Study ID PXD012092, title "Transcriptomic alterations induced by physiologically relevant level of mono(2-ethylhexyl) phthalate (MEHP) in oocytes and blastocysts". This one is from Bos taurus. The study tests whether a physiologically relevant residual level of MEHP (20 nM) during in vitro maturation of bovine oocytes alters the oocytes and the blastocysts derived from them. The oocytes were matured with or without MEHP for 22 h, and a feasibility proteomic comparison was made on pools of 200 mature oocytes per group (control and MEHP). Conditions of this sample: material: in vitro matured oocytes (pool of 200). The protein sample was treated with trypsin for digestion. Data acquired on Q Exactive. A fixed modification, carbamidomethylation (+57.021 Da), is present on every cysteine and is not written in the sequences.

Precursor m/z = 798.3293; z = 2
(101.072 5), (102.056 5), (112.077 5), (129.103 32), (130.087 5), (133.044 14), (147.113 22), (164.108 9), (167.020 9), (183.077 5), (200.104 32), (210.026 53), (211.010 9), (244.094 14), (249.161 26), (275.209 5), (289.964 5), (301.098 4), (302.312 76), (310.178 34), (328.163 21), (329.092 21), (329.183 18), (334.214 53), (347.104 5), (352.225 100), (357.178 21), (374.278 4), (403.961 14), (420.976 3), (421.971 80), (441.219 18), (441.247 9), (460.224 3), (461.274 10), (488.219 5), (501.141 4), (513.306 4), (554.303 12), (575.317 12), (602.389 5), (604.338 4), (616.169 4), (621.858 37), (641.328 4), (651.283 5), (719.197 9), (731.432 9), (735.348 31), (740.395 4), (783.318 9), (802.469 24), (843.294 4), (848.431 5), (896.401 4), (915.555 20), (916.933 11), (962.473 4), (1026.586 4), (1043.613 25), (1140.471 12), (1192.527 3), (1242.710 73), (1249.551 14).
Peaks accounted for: 102.06 a1, 129.10 y1-H2O, 130.09 y1-NH3, 133.04 C(cam) immonium, 147.11 y1, 329.09 b3-H2O, 347.10 b3, 461.27 y4, 501.14 b5-H2O, 575.32 y5, 616.17 b6-H2O, 735.35 y6, 843.29 b8-H2O, 848.43 y7, 962.47 y8, 1192.53 y10, 1249.55 y11
Putative IDs: {"EGCGDDNICNSNLK": "90%"}
Modifications: only the fixed ones
Formula: C60H98N20O27S2
Calculated mass: 1594.6352 Da
Error: +5.6 ppm
Matched intensity: 18%
Bond coverage: 8 of 13
From protein: Integrin alpha-6 (ITGA6, E1BFQ6)
Organism: Bos taurus
Precursor neutral mass: 1594.644 Da